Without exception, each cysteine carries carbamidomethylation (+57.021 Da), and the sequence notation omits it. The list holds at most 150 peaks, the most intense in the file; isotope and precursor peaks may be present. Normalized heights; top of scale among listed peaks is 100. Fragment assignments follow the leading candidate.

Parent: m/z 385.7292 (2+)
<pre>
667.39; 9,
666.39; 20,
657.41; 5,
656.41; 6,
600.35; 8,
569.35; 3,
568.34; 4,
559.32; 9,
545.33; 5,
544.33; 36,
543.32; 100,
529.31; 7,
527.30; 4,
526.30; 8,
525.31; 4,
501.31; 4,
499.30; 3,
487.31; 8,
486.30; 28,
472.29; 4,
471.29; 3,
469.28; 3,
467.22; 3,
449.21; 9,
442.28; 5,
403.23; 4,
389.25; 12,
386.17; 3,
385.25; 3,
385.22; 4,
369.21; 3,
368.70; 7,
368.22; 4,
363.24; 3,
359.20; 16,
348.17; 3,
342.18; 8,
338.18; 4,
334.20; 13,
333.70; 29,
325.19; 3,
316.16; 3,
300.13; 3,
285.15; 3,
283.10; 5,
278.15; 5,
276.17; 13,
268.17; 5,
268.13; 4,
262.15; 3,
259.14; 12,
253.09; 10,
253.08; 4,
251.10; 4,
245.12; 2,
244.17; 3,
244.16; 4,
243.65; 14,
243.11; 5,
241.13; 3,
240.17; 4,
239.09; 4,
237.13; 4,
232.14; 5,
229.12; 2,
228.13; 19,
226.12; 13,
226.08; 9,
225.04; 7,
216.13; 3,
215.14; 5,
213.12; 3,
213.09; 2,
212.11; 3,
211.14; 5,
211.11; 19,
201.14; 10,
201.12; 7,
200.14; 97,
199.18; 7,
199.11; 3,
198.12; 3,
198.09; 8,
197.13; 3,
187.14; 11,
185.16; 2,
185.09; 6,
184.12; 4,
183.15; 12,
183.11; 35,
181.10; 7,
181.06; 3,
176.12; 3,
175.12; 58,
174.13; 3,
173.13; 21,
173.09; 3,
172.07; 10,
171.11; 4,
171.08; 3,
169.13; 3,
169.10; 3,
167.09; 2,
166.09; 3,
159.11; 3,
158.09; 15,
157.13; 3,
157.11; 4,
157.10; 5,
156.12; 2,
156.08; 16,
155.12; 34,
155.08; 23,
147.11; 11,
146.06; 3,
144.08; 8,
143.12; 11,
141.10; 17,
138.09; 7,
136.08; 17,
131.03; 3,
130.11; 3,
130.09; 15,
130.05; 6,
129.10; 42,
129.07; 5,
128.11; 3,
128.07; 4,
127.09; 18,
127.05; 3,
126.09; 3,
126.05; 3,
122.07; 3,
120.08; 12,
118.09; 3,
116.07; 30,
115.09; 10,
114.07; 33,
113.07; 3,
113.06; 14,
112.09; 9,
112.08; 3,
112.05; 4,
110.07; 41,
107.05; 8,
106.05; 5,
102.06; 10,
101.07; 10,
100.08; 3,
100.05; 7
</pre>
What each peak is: 175.12 -> y1 +R, 276.17 -> y2 +T, 389.25 -> y3 +I, 486.30 -> y4 +P, 243.65 -> y4²⁺, 543.32 -> y5 +G, 656.41 -> y6 +L, 228.13 -> b2 +NL, 285.15 -> b3 +G, 157.11 -> y1-H2O, 158.09 -> y1-NH3, 259.14 -> y2-NH3, 469.28 -> y4-NH3, 525.31 -> y5-H2O, 526.30 -> y5-NH3, 211.11 -> b2-NH3, 268.13 -> b3-NH3, 200.14 -> a2, 268.17 -> int LGP, 112.09 -> imm. R-NH3, 176.12 -> y1 iso1, 201.14 -> a2 iso1, 212.11 -> b2-NH3 iso1, 244.16 -> y4²⁺ iso1, 487.31 -> y4 iso1, 527.30 -> y5-NH3 iso1, 544.33 -> y5 iso1, 545.33 -> y5 iso2
Assignment: NLGPITR
Probability: 99%
Competing matches: none
Modified residues: none
Theoretical neutral mass: 769.4446 Da
Precursor error: -1.0 ppm
Matched intensity: 35%
Backbone bonds with an ion: 6 of 6
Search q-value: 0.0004
Source protein: Uromodulin (Umod, P27590)
Location: 603-609
Precursor neutral mass: 769.444 Da
Peptide ends: one end was not made by the enzyme
Order not shown by the fragments: none

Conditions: The sample was obtained from Rattus norvegicus. Sample details: method: nanoLC-MS/MS, data-dependent acquisition, label-free. The digesting enzyme was trypsin.